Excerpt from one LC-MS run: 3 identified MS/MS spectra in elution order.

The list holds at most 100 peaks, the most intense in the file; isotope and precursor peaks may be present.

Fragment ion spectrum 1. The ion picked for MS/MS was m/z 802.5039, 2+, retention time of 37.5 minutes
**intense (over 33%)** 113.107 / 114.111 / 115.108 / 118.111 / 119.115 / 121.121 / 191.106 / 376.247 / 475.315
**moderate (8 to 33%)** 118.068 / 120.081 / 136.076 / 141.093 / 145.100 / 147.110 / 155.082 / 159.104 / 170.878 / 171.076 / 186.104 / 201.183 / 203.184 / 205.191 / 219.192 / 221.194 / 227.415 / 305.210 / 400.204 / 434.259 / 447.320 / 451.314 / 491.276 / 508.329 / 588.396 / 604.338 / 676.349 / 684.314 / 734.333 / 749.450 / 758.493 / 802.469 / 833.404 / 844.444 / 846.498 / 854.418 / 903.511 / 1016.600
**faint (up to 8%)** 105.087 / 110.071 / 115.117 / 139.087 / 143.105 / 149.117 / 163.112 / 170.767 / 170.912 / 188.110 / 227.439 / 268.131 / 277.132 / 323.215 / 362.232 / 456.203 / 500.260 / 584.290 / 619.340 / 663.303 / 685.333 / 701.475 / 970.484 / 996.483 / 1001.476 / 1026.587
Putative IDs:
  [iTRAQ8plex]-AVILGPPGSGK[iTRAQ8plex] - secure
Matched intensity: 56%
Cleavages seen: 8 of 10
What each peak is: {"113.107": "reporter", "114.111": "reporter", "115.108": "reporter", "115.117": "reporter", "118.111": "reporter", "119.115": "reporter", "121.121": "reporter", "305.210": "tag ion", "376.247": "b1", "447.320": "a2", "451.314": "y1", "475.315": "b2", "508.329": "y2", "588.396": "b3", "701.475": "b4", "749.450": "y5", "758.493": "b5", "846.498": "y6", "903.511": "y7", "1016.600": "y8"}

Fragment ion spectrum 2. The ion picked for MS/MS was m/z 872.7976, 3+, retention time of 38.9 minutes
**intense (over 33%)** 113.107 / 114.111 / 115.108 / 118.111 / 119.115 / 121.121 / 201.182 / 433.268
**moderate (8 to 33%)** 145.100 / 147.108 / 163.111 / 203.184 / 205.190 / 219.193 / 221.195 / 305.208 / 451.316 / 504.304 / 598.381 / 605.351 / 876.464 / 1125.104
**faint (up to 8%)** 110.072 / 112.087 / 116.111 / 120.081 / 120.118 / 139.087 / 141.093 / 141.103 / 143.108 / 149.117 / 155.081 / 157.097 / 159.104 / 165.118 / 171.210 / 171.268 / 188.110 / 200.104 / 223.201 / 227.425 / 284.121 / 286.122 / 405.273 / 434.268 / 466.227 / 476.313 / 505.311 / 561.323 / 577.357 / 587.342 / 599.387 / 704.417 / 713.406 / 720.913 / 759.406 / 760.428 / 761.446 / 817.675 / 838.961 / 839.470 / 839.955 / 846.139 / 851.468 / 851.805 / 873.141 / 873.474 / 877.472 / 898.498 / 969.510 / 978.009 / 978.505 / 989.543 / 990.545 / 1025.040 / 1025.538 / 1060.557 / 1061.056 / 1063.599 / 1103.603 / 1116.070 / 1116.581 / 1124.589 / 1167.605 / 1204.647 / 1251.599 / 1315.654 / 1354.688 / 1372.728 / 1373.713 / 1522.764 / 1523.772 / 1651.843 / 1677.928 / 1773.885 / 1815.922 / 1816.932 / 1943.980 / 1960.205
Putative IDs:
  [iTRAQ8plex]-QATVGDINTERPGM[Oxidation]LDFK[iTRAQ8plex] - secure
Matched intensity: 64%
Cleavages seen: 12 of 17
Taxon: Capra hircus
What each peak is: {"112.087": "immonium R-NH3", "113.107": "reporter", "114.111": "reporter", "115.108": "reporter", "116.111": "reporter", "118.111": "reporter", "119.115": "reporter", "120.118": "reporter", "121.121": "reporter", "305.208": "tag ion", "405.273": "a1", "433.268": "b1", "434.268": "b1 isotope", "451.316": "y1", "476.313": "a2", "504.304": "b2", "505.311": "b2 isotope", "577.357": "a3", "587.342": "b3-H2O", "598.381": "y2", "599.387": "y2 isotope", "605.351": "b3", "704.417": "b4", "713.406": "y3", "761.446": "b5", "876.464": "b6", "877.472": "b6 isotope", "989.543": "b7", "990.545": "b7 isotope", "1063.599": "y7-CH4SO", "1103.603": "b8", "1204.647": "b9", "1315.654": "b10-H2O"}

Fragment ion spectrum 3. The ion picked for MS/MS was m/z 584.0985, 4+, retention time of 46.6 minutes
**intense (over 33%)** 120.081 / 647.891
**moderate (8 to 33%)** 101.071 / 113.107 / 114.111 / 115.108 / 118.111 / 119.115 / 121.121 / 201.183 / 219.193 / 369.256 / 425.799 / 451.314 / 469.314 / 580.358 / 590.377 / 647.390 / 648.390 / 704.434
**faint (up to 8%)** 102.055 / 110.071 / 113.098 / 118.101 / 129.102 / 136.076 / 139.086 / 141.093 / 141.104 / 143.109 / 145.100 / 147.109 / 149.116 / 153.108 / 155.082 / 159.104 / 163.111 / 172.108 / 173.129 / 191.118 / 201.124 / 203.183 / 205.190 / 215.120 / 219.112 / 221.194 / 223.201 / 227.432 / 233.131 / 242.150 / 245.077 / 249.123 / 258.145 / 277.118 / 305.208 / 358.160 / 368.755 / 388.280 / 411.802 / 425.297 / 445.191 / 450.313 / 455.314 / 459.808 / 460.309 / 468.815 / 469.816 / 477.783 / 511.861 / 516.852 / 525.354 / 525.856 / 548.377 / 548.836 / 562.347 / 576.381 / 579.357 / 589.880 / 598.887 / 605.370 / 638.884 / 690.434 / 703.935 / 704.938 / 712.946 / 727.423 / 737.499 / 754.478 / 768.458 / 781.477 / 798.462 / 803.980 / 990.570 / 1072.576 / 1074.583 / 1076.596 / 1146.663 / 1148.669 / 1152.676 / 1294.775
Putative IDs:
  [iTRAQ8plex]-K[iTRAQ8plex]ISLEDIQAFEK[iTRAQ8plex] - secure
Matched intensity: 67%
Cleavages seen: 11 of 11
Taxon: Capra hircus
What each peak is: {"101.071": "immonium Q", "102.055": "immonium E", "113.107": "reporter", "114.111": "reporter", "115.108": "reporter", "118.101": "reporter", "118.111": "reporter", "119.115": "reporter", "121.121": "reporter", "173.129": "internal IS-CO", "191.118": "internal AF-CO", "201.124": "internal IS", "219.112": "internal AF", "242.150": "internal IQ", "245.077": "internal ED", "249.123": "internal FE-CO", "277.118": "internal FE", "305.208": "tag ion", "358.160": "internal LED", "369.256": "b1++", "425.799": "b2++", "445.191": "internal SLED", "451.314": "y1", "460.309": "b3-H2O++", "469.314": "b3++", "469.816": "b3++ isotope", "516.852": "b4-H2O++", "525.856": "b4++", "562.347": "y2-H2O", "580.358": "y2", "590.377": "b5++", "638.884": "b6-H2O++", "647.891": "b6++", "648.390": "b6++ isotope", "704.434": "b7++", "704.938": "b7++ isotope", "727.423": "y3", "737.499": "b1", "768.458": "b8++", "798.462": "y4", "803.980": "b9++", "1294.775": "b6"}

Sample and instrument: Species sampled: Capra hircus. Experimental condition: strain: Anhui white goat; material: ovary; itraq mix: prepubertal and pubertal ovaries. The digest was prepared with trypsin. Which instrument? Q Exactive HF.